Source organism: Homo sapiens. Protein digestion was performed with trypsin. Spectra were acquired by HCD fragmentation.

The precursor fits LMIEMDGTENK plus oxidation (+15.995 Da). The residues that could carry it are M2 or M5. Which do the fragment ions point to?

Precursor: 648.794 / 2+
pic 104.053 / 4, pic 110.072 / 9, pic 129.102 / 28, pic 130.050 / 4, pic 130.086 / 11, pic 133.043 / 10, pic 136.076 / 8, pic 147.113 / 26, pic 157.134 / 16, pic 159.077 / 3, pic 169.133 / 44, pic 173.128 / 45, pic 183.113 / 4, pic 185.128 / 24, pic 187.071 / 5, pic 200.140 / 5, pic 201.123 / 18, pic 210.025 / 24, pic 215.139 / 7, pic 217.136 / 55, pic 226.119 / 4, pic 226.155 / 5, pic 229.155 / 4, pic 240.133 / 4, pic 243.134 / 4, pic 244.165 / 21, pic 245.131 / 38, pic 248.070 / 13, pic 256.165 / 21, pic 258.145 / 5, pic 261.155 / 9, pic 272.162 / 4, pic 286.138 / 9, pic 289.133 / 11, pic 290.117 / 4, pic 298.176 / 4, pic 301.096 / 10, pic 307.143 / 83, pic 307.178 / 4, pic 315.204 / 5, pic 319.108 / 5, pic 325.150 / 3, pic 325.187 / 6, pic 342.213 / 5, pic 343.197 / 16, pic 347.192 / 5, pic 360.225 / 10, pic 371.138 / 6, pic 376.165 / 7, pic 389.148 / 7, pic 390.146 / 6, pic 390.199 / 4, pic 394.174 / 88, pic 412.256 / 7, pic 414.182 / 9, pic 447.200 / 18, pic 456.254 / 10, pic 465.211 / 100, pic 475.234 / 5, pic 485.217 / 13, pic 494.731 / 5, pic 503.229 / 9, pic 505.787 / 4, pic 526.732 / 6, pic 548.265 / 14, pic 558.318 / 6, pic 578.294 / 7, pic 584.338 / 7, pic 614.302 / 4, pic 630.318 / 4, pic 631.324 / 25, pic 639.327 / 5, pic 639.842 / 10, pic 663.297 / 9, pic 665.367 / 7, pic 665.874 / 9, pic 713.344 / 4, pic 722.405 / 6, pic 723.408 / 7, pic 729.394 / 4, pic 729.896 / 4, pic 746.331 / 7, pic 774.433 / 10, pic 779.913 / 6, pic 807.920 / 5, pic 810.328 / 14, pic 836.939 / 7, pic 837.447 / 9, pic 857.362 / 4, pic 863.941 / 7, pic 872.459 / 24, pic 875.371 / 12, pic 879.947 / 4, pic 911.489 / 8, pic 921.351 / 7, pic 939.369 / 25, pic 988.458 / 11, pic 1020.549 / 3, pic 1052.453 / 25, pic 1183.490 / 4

The site turns out to be M5: LMIEM(+15.99)DGTENK. b2 at 245.131, y8 at 939.369 and y9 at 1052.453 will fit M5 but will not fit M2.

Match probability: 99%
Peaks accounted for: 147.113 = y1, 261.155 = y2, 390.199 = y3, 548.265 = y5, 663.297 = y6, 810.328 = y7, 939.369 = y8, 1052.453 = y9, 526.732 = y9(2+), 1183.490 = y10, 245.131 = b2, 129.102 = y1-18, 130.086 = y1-17, 746.331 = y7-64, 875.371 = y8-64, 988.458 = y9-64, 494.731 = y9-64(2+), 217.136 = a2, 104.053 = immonium M